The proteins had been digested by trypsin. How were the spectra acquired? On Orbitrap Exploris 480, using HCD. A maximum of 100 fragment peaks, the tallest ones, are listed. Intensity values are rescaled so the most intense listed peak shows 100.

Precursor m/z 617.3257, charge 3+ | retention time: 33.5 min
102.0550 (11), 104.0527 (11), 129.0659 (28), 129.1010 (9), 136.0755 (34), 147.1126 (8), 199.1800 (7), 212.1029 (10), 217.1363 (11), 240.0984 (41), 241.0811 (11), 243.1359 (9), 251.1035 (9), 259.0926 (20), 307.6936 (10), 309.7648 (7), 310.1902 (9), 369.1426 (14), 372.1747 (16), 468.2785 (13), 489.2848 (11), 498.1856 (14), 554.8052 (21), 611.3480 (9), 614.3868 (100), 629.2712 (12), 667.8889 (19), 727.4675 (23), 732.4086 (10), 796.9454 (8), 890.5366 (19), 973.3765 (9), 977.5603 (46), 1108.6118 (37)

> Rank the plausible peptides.
EQEEIIMSYLPEKLK - almost certain

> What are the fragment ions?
{"y5": 614.3868, "y8": 977.5603, "b2-H2O": 240.0984, "y9": 1108.6118, "imm(Y)": 136.0755, "y6": 727.4675, "y9^2": 554.8052, "int EE": 259.0926, "y7": 890.5366, "y11^2": 667.8889, "int EEI": 372.1747, "b4-H2O": 498.1856, "b3-H2O": 369.1426, "int LPEK": 468.2785, "b5": 629.2712, "y8^2": 489.2848, "imm(M)": 104.0527, "a1": 102.0550, "b2-NH3": 241.0811, "y12^2": 732.4086, "y5^2": 307.6936, "y10^2": 611.3480, "int SY": 251.1035, "y1-H2O": 129.1010, "y1": 147.1126}

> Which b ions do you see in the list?
b5.